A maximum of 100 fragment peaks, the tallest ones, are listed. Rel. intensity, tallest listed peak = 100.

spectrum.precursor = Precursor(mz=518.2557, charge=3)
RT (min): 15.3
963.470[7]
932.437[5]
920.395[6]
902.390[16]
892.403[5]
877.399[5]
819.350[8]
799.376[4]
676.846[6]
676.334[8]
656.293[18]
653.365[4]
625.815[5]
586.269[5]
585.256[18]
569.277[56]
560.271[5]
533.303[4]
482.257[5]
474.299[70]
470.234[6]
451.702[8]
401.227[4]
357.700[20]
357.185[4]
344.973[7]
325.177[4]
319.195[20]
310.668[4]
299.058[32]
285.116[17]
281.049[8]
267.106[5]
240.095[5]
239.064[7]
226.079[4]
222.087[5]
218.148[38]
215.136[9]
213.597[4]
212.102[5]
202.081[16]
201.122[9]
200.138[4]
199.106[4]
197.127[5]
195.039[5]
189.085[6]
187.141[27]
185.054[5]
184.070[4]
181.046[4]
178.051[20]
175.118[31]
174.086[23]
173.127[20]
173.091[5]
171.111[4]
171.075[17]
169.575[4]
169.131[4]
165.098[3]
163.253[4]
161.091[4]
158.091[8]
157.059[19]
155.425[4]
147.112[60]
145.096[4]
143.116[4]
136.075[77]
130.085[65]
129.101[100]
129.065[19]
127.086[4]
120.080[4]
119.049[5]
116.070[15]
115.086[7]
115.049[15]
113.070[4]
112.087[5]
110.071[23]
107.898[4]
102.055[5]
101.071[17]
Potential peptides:
1) NSTLPTRDDAYTAK (near certain, 99%)
Modifications: none
Calculated mass: 1551.7529 Da
Precursor error: -4.9 ppm
Matched intensity: 48%
Bond coverage: 7 of 13
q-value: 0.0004
Source protein: Maltose-binding protein (malE, Q7AKP1)
Protein positions: 343-356
Measured neutral mass: 1551.745 Da
Interpreted peaks:
y1: 147.112
y2: 218.148
y3: 319.195
y4: 482.257
y10(2+): 569.277
y11(2+): 625.815
y12(2+): 676.334
b2: 202.081
y1-H2O: 129.101
y1-NH3: 130.085
y2-H2O: 200.138
y2-NH3: 201.122
y10-H2O(2+): 560.271
b2-H2O: 184.070
b2-NH3: 185.054
b3-H2O: 285.116
a2: 174.086
int PTRD: 470.234
int PTRDD: 585.256
int PTRDDA: 656.293
imm. R-NH3: 112.087
imm. Y: 136.075

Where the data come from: The sample material stems from Streptomyces coelicolor A3(2). The sample: strain: A3(2); material: 70S ribosome fraction; genotype: wblC deletion mutant; treatment: tetracycline; dose: 0.25 µg/ml; time: 2 h. Digestion enzyme: trypsin. Instrument: Q Exactive, HCD.